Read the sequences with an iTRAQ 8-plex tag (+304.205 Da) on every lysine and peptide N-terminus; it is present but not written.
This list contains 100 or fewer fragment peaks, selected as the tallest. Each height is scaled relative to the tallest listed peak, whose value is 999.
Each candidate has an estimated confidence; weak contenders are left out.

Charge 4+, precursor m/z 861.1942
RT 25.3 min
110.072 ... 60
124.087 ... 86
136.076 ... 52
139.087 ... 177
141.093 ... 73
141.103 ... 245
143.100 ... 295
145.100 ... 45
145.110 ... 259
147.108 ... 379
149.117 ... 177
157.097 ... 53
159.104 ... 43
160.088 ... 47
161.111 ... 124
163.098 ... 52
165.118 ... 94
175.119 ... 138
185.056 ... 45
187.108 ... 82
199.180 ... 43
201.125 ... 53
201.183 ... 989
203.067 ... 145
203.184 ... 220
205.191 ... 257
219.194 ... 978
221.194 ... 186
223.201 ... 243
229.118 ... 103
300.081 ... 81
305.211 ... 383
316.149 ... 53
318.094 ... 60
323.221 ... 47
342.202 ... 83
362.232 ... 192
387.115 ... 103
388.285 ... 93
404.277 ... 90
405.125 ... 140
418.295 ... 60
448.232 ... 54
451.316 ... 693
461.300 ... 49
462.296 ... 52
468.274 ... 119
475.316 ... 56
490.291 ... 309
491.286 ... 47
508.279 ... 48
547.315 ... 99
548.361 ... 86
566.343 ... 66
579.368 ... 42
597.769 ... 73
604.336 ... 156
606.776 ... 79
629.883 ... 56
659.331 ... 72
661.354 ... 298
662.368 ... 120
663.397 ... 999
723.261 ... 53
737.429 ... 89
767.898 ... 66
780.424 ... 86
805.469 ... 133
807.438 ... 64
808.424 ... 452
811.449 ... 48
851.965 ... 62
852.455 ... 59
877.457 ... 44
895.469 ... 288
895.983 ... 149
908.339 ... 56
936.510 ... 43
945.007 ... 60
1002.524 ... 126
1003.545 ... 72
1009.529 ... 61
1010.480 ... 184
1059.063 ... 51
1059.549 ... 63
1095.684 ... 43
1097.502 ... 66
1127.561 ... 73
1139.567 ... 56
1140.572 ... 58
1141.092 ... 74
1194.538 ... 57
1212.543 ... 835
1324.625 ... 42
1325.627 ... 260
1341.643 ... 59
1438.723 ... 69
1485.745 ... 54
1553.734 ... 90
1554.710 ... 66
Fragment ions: 136.076 Y immonium, 300.081 internal-DSD-H2O, 305.211 cleaved tag, 316.149 internal-SDL, 318.094 internal-DSD, 342.202 internal-DLI, 362.232 b1, 405.125 internal-SDSD, 451.316 y1, 462.296 a2, 490.291 b2, 547.315 b3, 566.343 y2, 604.336 b4, 629.883 y5^2+, 661.354 b5, 663.397 y3, 737.429 y7^2+, 780.424 a6, 808.424 b6, 851.965 y9^2+, 936.510 y11-NH3^2+, 945.007 y11^2+, 1002.524 y12^2+, 1010.480 b8, 1059.063 y13^2+, 1095.684 y4, 1097.502 b9, 1194.538 b10-H2O, 1212.543 b10, 1325.627 b11, 1438.723 b12, 1553.734 b13
Plausible peptides:
#1 GQGGGFSDSDLIDVSNDNTYKPDK - confident
Mods: only the fixed ones; Precursor mass error: +0.4 ppm; Bonds covered: 19 of 23; Protein: CD99 antigen-like protein 2 (A0A3Q1GE61); Location: 117-140; Protein's organism: Acanthochromis polyacanthus

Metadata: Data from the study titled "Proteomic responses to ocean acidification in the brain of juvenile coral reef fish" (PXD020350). This sample is of Acanthochromis polyacanthus origin. Recorded for this sample: material: whole brain; time: juvenile, 5 weeks old; extract: protein, tryptic peptides, SCX fractionated; mixed channels: control and elevated CO2 (short-term, long-term, inter-generational) for sensitive and tolerant parental phenotypes. Protein digestion was performed with trypsin. Which instrument? Q Exactive HF.